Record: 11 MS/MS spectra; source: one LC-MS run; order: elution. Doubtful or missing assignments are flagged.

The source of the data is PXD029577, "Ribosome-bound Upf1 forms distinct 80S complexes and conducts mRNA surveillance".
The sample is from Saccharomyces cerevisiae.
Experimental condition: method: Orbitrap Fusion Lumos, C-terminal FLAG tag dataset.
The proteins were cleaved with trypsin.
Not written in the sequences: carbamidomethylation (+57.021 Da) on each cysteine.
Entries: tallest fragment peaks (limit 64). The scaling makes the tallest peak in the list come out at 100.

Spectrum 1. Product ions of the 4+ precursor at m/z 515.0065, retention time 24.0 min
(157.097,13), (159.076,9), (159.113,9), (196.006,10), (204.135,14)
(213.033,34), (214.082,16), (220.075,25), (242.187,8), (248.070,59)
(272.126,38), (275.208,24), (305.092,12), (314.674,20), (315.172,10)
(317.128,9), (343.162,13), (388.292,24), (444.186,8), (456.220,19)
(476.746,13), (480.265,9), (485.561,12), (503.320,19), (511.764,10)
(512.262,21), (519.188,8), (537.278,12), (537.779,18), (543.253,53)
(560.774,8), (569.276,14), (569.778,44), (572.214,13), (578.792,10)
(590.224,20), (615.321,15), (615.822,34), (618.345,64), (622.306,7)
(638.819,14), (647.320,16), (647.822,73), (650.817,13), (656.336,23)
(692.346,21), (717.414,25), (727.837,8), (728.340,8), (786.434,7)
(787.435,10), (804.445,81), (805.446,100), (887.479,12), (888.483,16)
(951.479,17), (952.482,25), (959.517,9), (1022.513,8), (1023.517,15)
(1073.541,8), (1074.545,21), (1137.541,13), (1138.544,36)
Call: VGRDDITGSSTYIHVHDGK
Estimated probability: 0.99
Intensity explained: 14%
Taxon: Saccharomyces cerevisiae
Marked peaks: y2+ = 204.135 | y4+ = 456.220 | y6+ = 692.346 | y10++ = 578.792 | y11++ = 622.306 | y12++ = 650.817 | b2+ = 157.097 | b5+ = 543.253 | b6+ = 656.336 | y5-H2O+ = 537.278 | GRDD internal = 444.186

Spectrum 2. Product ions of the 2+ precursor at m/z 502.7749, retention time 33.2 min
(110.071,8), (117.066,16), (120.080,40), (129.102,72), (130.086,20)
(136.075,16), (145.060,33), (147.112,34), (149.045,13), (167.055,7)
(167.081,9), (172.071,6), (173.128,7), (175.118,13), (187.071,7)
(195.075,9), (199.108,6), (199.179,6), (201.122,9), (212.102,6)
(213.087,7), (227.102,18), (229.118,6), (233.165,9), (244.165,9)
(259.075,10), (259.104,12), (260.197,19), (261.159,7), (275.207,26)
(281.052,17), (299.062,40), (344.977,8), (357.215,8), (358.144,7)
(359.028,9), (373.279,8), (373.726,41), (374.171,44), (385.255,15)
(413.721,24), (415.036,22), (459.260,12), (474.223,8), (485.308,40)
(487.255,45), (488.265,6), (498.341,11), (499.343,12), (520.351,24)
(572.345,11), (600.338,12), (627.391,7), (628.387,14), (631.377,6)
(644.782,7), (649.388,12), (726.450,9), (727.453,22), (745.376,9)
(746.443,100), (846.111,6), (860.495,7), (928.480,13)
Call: SGNPEFLIK
Estimated probability: 0.99
Intensity explained: 51%
Taxon: Saccharomyces cerevisiae
Marked peaks: y1+ = 147.112 | y2+ = 260.197 | y3+ = 373.279 | y4+ = 520.351 | y5+ = 649.388 | y6+ = 746.443 | y6++ = 373.726 | y7+ = 860.495 | y8++ = 459.260 | b2+ = 145.060 | b3+ = 259.104 | y1-H2O+ = 129.102 | y1-NH3+ = 130.086 | y5-H2O+ = 631.377 | a2+ = 117.066 | PEF internal = 374.171 | PEFL internal = 487.255 | PEFLI internal = 600.338 | immonium F = 120.080

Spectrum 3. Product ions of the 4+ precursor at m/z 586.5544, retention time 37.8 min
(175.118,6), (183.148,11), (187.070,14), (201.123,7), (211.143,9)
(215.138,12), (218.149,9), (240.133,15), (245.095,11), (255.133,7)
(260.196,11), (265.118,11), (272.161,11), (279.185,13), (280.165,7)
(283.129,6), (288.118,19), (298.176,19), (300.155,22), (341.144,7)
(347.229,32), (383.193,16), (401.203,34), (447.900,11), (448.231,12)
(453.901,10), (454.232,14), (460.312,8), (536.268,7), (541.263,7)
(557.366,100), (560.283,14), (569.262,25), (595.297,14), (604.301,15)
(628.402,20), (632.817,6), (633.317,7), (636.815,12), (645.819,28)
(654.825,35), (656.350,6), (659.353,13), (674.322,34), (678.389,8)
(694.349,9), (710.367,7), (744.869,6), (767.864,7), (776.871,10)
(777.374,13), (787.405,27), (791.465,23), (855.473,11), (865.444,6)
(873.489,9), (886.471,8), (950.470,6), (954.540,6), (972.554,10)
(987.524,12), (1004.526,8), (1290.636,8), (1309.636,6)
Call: EKDELLHVQDTPM(ox)YAPISLK
Estimated probability: 0.90
Intensity explained: 48%
Taxon: Saccharomyces cerevisiae
Marked peaks: y2+ = 260.196 | y3+ = 347.229 | y4+ = 460.312 | y5+ = 557.366 | y5++ = 279.185 | y6+ = 628.402 | y7+ = 791.465 | b7+ = 865.444 | b10++ = 604.301 | b11++ = 654.825 | b13++ = 776.871 | b2-H2O+ = 240.133 | b6-H2O+ = 710.367 | b10-H2O++ = 595.297 | b11-H2O+ = 1290.636 | b11-H2O++ = 645.819 | b12-H2O++ = 694.349 | b13-H2O++ = 767.864 | PI-CO internal = 183.148 | IS internal = 201.123 | PI internal = 211.143 | PM(ox) internal = 245.095 | PIS-H2O internal = 280.165 | PIS internal = 298.176 | b13++ isotope = 777.374

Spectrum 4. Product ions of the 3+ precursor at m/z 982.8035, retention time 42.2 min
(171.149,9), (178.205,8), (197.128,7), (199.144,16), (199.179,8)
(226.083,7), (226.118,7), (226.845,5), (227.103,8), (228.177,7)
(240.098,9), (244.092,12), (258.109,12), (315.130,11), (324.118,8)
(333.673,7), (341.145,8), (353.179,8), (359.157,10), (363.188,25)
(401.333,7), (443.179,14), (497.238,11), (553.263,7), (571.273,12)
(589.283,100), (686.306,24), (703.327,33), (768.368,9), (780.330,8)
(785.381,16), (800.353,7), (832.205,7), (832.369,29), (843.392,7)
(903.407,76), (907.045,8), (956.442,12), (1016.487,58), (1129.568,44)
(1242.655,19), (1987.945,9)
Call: GVDKDGNVGNFNETEQILLAENPESEK
Estimated probability: 0.90
Intensity explained: 79%
Taxon: Saccharomyces cerevisiae
Marked peaks: y3+ = 363.188 | y5+ = 589.283 | y6+ = 703.327 | y7+ = 832.369 | y8+ = 903.407 | y9+ = 1016.487 | y10+ = 1129.568 | y11+ = 1242.655 | b7+ = 686.306 | b8+ = 785.381 | b10+ = 956.442 | y5-H2O+ = 571.273 | b5-H2O+ = 497.238 | b15-NH3++ = 780.330 | NE-H2O internal = 226.083 | PE internal = 227.103 | EQ-H2O internal = 240.098 | NE internal = 244.092 | EQ internal = 258.109 | AEN internal = 315.130 | ENP internal = 341.145 | DKD internal = 359.157 | PESE internal = 443.179

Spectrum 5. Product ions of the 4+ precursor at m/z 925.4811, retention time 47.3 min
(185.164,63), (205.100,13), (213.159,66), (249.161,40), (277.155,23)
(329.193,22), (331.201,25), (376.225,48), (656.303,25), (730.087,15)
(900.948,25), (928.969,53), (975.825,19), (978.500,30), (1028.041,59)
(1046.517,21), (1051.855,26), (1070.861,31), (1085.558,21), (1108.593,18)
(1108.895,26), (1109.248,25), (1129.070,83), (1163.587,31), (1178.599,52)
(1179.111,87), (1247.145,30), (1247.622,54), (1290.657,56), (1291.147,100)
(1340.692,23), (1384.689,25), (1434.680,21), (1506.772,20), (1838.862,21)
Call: VLYLGAASGTSVSHVSDVVGPEGVVYAVEFSHRPGR
Estimated probability: 0.90
Intensity explained: 61%
Taxon: Saccharomyces cerevisiae
Marked peaks: y3+ = 329.193 | y17++ = 928.969 | y18++ = 978.500 | y19++ = 1028.041 | y20++ = 1085.558 | y21++ = 1129.070 | y22++ = 1178.599 | y23++ = 1247.145 | y24++ = 1290.657 | y31+++ = 1051.855 | y32+++ = 1070.861 | b2+ = 213.159 | b3+ = 376.225 | a2+ = 185.164 | LY-CO internal = 249.161 | LY internal = 277.155 | y22++ isotope = 1179.111

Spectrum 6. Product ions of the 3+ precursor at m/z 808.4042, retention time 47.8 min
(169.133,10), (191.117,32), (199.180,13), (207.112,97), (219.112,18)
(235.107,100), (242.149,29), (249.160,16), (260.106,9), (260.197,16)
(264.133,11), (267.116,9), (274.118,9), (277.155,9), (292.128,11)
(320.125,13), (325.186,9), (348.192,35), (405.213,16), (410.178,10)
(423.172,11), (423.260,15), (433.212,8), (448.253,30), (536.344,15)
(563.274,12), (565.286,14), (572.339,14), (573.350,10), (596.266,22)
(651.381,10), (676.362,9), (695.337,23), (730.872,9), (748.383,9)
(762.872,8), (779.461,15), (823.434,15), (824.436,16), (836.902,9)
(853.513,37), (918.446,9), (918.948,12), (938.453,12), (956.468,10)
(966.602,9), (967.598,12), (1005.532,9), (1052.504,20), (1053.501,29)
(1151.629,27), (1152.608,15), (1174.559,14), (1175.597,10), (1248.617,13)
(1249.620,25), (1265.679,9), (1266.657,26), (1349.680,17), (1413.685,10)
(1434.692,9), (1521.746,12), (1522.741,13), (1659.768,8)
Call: AYILQYMQM(ox)NGSLDKDLYIK
Estimated probability: 0.50
Close rivals: AYILQYM(ox)QMNGSLDKDLYIK 0.40
Positional isomers that this scan does not fully resolve.
Taxon: Saccharomyces cerevisiae
Marked peaks for the leading candidate: y2+ = 260.197 | y3+ = 423.260 | y4+ = 536.344 | y6+ = 779.461 | y10+ = 1151.629 | y11+ = 1265.679 | b2+ = 235.107 | b3+ = 348.192 | y13-H2O+ = 1522.741 | a2+ = 207.112 | LQY internal = 405.213 | QYM internal = 423.172

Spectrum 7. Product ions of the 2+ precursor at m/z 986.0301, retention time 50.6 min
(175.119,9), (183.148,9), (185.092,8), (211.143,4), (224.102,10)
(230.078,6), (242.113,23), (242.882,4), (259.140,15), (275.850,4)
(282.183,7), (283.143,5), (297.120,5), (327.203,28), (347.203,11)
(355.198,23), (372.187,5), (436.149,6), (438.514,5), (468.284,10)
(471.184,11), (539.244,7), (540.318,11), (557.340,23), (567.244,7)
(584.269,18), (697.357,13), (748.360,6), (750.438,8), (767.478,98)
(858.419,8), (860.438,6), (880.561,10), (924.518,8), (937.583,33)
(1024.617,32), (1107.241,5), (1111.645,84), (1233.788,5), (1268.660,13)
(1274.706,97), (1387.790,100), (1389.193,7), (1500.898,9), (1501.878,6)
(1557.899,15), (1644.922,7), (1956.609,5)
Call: NDPSGILYSSGIPLPIATR
Estimated probability: 0.99
Intensity explained: 82%
Taxon: Saccharomyces cerevisiae
Marked peaks: y1+ = 175.119 | y3+ = 347.203 | y5+ = 557.340 | y7+ = 767.478 | y8+ = 880.561 | y9+ = 937.583 | y10+ = 1024.617 | y11+ = 1111.645 | y12+ = 1274.706 | y13+ = 1387.790 | y15+ = 1557.899 | y16+ = 1644.922 | b2+ = 230.078 | b5+ = 471.184 | b6+ = 584.269 | b7+ = 697.357 | y2-NH3+ = 259.140 | y5-NH3+ = 540.318 | b6-NH3+ = 567.244 | IP-CO internal = 183.148 | PS internal = 185.092 | IP internal = 211.143 | PSG-H2O internal = 224.102 | PSG internal = 242.113 | PIA internal = 282.183 | PSGI internal = 355.198 | PSGIL internal = 468.284

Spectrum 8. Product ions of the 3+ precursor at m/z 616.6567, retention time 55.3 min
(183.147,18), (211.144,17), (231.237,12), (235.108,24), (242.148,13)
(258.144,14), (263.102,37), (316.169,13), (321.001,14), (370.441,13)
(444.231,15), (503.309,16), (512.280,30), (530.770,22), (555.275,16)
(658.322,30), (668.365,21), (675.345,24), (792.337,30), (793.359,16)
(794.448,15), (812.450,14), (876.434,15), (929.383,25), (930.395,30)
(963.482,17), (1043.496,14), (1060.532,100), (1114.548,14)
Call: QALAQYLPSLEQIMDK
Estimated probability: 0.90
Intensity explained: 43%
Taxon: Saccharomyces cerevisiae
Marked peaks: y8+ = 963.482 | y9+ = 1060.532 | y9++ = 530.770 | b5+ = 512.280 | b6+ = 675.345 | y9-NH3+ = 1043.496 | b6-NH3+ = 658.322 | PSLEQ internal = 555.275 | PSLEQI internal = 668.365

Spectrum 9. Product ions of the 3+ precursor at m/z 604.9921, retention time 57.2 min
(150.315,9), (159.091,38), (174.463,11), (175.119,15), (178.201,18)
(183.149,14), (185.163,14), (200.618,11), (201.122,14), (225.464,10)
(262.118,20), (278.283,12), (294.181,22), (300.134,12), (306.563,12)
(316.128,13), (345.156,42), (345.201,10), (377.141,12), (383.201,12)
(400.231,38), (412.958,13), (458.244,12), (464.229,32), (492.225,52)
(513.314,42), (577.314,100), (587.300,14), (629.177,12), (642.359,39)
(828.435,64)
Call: LDFNAPLTLWEIPQR
Estimated probability: 0.90
Intensity explained: 37%
Taxon: Saccharomyces cerevisiae
Marked peaks: y1+ = 175.119 | y3+ = 400.231 | y3++ = 200.618 | y4+ = 513.314 | y5+ = 642.359 | y6+ = 828.435 | y3-NH3+ = 383.201 | a2+ = 201.122 | immonium W = 159.091

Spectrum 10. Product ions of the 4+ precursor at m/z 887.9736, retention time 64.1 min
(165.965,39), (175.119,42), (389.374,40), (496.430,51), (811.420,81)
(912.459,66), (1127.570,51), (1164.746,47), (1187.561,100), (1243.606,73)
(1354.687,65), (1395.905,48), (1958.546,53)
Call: IQSVPLVIGQFLEPIDQNTGIVSSTTGMSYVVR
Estimated probability: 0.60
Marked peaks: y1+ = 175.119 | y7+ = 811.420 | y8+ = 912.459 | y11+ = 1187.561 | y21++ = 1127.570

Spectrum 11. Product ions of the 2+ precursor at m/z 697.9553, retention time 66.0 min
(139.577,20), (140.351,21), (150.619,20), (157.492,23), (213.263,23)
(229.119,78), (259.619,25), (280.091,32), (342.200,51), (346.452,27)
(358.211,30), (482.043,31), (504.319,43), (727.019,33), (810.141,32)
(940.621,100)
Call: EVIIPIILPLFK
Estimated probability: 0.90
Intensity explained: 51%
Taxon: Saccharomyces cerevisiae
Marked peaks: y4+ = 504.319 | y8+ = 940.621 | b2+ = 229.119 | b3+ = 342.200 | PLF internal = 358.211